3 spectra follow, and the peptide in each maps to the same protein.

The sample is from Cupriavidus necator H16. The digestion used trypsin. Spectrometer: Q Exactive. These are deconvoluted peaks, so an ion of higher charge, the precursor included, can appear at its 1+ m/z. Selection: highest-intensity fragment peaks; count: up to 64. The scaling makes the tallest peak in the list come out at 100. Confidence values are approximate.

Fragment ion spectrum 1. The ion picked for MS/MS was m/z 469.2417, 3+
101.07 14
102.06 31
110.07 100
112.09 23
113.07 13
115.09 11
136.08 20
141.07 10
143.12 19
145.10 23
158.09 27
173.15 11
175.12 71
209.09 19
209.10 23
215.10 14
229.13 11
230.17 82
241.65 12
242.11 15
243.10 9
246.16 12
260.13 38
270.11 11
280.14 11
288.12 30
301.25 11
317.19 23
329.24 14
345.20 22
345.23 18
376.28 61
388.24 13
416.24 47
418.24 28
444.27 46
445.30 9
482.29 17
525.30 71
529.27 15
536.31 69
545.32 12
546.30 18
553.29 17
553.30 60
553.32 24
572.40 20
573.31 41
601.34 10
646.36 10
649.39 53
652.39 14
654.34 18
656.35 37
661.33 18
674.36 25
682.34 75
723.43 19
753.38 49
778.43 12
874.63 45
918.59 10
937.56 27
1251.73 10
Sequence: [TMT6plex]-VDETADQTAAR - 99%
Explained peaks:
230.17,cleaved tag
175.12,y1
444.27,b2
573.31,b3
656.35,b4-H2O
102.06,immonium E
288.12,TAD internal
418.24,y4
158.09,y1-NH3
674.36,b4
112.09,immonium R-NH3
317.19,y3
661.33,y6
546.30,y5
529.27,y5-NH3
101.07,immonium Q
329.24,b1
246.16,y2
545.32,a3
270.11,TAD-H2O internal
229.13,y2-NH3
301.25,a1
646.36,a4

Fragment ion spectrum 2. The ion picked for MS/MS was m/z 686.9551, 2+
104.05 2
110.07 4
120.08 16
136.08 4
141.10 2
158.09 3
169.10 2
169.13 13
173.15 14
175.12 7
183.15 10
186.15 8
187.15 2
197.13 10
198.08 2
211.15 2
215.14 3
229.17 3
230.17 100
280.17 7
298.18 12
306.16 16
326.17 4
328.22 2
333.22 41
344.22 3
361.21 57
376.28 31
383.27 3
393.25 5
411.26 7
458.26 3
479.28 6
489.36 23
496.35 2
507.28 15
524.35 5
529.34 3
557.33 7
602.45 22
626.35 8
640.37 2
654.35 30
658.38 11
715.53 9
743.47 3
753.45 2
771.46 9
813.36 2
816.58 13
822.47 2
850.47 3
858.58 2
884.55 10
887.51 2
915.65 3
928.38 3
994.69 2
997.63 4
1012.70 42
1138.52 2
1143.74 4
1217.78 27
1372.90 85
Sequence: [TMT6plex]-MPVTILLK[TMT6plex] - 99%
Explained peaks:
230.17,cleaved tag
1372.90,precursor
361.21,b1
1012.70,y7
333.22,a1
376.28,y1
489.36,y2
602.45,y3
816.58,y5
298.18,PVT internal
658.38,b4
884.55,b6
771.46,b5
715.53,y4
411.26,PVTI internal
280.17,PVT-H2O internal
557.33,b3
524.35,PVTIL internal
997.63,b7
458.26,b2
529.34,a3
915.65,y6
743.47,a5
753.45,b5-H2O
640.37,b4-H2O
328.22,TIL internal
994.69,y7-H2O
104.05,immonium M

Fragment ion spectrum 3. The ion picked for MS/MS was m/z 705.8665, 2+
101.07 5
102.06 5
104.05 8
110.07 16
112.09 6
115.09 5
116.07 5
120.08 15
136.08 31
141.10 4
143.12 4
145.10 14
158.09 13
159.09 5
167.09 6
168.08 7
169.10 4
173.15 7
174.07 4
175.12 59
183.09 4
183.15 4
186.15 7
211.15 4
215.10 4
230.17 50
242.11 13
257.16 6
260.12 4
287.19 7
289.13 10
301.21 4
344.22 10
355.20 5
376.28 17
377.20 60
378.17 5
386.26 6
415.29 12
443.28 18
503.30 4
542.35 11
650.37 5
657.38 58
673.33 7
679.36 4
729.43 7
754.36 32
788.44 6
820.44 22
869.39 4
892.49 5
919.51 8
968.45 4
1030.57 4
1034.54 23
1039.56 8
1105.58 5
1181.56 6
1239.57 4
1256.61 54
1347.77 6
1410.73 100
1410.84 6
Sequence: [TMT6plex]-GGVVDYVDAMR - 99%
Explained peaks:
1410.73,precursor
377.20,y3
175.12,y1
657.38,b5
230.17,cleaved tag
754.36,y6
136.08,immonium Y
1034.54,b8
820.44,b6
443.28,b3
158.09,y1-NH3
415.29,a3
542.35,b4
289.13,y2-NH3
344.22,b2
104.05,immonium M
919.51,b7
287.19,b1
112.09,immonium R-NH3
1105.58,b9
378.17,VDY internal
215.10,VD internal
869.39,y7
968.45,y8

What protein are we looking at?
DNA-directed RNA polymerase subunit beta (rpoB, Q0K606).

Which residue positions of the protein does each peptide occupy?
MPVTILLK (207-214), VDETADQTAAR (357-367), GGVVDYVDAMR (727-737).

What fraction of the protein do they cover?
2% of the protein: 30 of 1368 residues.